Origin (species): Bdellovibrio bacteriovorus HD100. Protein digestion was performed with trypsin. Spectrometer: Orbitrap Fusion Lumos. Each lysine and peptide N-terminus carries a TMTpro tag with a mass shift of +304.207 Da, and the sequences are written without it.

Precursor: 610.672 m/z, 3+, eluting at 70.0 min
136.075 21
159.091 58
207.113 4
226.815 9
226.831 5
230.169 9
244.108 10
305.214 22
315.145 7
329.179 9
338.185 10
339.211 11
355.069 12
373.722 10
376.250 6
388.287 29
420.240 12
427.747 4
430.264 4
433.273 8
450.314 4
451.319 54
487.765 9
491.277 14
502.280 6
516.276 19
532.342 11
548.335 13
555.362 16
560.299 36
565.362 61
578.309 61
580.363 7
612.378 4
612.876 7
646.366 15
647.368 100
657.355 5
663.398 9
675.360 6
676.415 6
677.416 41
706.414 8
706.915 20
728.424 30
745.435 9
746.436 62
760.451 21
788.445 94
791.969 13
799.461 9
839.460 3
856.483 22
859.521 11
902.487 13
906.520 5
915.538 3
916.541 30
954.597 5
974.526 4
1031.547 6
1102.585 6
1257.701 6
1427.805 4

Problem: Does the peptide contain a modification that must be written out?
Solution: No reportable modification.

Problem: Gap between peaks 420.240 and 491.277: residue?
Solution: Delta = 71.037; match: alanine (A) (residue mass 71.037).

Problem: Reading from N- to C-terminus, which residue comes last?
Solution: Lysine, K.

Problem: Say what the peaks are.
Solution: y1 = 451.319; y2 = 565.362; y3 = 728.424; y4 = 799.461; y5 = 856.483; b1 = 420.240; b2 = 491.277; b3 = 578.309; b4 = 675.360; b5 = 788.445; b6 = 974.526; b7 = 1031.547; b8 = 1102.585; y2-NH3 = 548.335; y5-NH3 = 839.460; b3-H2O = 560.299; b4-H2O = 657.355; a5 = 760.451; int. WG = 244.108; int. WGA = 315.145; immonium Y = 136.075; immonium W = 159.091; whole tag = 305.214

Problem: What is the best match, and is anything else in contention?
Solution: DASPLWGAYNK (confidence 0.99)
Probably mixed in: AGVDVLGISTDKPEK (4+, m/z 611.12): b2 = 433.273; b3 = 532.342; y2 = 580.363; b4 = 647.368; y3 = 677.416; b5 = 746.436; b6 = 859.521; b7 = 916.541